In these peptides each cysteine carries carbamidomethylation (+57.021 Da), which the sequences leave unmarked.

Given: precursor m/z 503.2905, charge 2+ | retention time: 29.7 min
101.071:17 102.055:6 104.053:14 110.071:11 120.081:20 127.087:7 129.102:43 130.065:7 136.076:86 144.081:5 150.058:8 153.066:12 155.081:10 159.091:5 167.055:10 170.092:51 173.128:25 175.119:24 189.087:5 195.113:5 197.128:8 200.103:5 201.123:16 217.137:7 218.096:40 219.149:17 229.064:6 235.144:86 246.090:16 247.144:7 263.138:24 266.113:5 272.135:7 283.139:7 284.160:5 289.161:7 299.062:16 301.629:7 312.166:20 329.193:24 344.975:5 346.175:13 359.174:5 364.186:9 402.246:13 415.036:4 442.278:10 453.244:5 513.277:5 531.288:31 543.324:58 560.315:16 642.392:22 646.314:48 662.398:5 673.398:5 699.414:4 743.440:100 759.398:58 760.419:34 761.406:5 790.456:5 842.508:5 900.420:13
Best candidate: YVTVTIPGR (99%)
Modifications: none | Chemical formula: C46H76N12O13 | Mass error: +1.0 ppm | Intensity explained: 46% | Precursor neutral mass: 1004.566 Da | Order taken from the database: P7-G8
Annotation: PG-CO internal 127.09, imm Y 136.08, PG internal 155.08, VT-CO internal 173.13, y1 175.12, VT internal 201.12, a2 235.14, b2 263.14, y3-NH3 312.17, y3 329.19, b3-H2O 346.18, b3 364.19, y4 442.28, y5 543.32, y6 642.39, y7 743.44, y8 842.51

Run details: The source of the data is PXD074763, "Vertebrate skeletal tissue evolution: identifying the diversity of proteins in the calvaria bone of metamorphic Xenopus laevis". The biological source of the sample is Xenopus laevis. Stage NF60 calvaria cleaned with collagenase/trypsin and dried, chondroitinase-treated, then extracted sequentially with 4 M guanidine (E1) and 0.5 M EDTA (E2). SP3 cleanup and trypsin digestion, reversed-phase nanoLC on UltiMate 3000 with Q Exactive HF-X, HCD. Sample details: material: calvaria bone (frontoparietal); time: stage NF60 (metamorphic tadpole). Proteins were subjected to digestion with trypsin. Fragment spectra were generated by HCD and measured on Q Exactive HF-X.